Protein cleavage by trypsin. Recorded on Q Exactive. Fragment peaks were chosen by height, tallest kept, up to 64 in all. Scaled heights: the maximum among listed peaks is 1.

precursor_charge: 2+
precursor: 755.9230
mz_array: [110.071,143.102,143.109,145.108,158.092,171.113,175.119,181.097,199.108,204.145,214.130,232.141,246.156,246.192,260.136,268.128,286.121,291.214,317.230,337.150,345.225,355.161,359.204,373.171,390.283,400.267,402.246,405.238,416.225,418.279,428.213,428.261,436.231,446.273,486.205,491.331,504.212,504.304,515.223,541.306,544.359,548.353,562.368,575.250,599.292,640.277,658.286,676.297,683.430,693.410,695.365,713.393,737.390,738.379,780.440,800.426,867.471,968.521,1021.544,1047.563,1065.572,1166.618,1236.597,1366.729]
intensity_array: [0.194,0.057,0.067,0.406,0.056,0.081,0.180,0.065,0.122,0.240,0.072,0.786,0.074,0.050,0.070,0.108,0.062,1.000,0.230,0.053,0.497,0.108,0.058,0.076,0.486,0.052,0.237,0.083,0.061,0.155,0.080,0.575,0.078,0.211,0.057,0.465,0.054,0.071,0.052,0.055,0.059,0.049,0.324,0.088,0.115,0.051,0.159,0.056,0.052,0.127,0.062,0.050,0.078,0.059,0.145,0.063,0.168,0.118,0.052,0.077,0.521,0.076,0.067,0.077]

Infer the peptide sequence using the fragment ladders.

The precursor has m/z 755.9230 and charge 2+, which gives a neutral mass of 1509.831 Da.

Stepping through the y ions from the C-terminus, beginning from water plus a proton (19.018):
y1 291.214: +272.196 = K(+144.10)
y2 390.283: +99.069 = V
y3 491.331: +101.048 = T
y4 562.368: +71.037 = A
y5 693.410: +131.042 = M
y6 780.440: +87.030 = S
y7 867.471: +87.031 = S
y8 968.521: +101.050 = T
y9 1065.572: +97.051 = P
y10 1166.618: +101.046 = T
The whole peptide (MH+) lies 344.22 above the last y ion, matching tentatively L/I + S, or T + V, after taking off the terminal +144.10, order unknown

b series (read from the N-terminus; start 1.007, a proton):
b1 232.141: +231.134 = S with the terminal +144.10
b2 345.225: +113.084 = L/I
b3 446.273: +101.048 = T

The matched sequence, (itraq4)-SLTPTSSMATVK(itraq4), has a theoretical mass of 1509.832 Da. The masses do not tell L from I, so that choice is not read from the ladders.

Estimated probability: 0.99
Annotation:
291.214: y1
390.283: y2
491.331: y3
562.368: y4
693.410: y5
780.440: y6
867.471: y7
968.521: y8
1065.572: y9
1166.618: y10
232.141: b1
345.225: b2
446.273: b3
544.359: y4-H2O
1047.563: y9-H2O
428.261: b3-H2O
713.393: b6-H2O
800.426: b7-H2O
204.145: a1
317.230: a2
418.279: a3
171.113: internal TP-CO
181.097: internal TP-H2O
199.108: internal TP
373.171: internal PTSS
504.212: internal PTSSM
575.250: internal PTSSMA
145.108: intact tag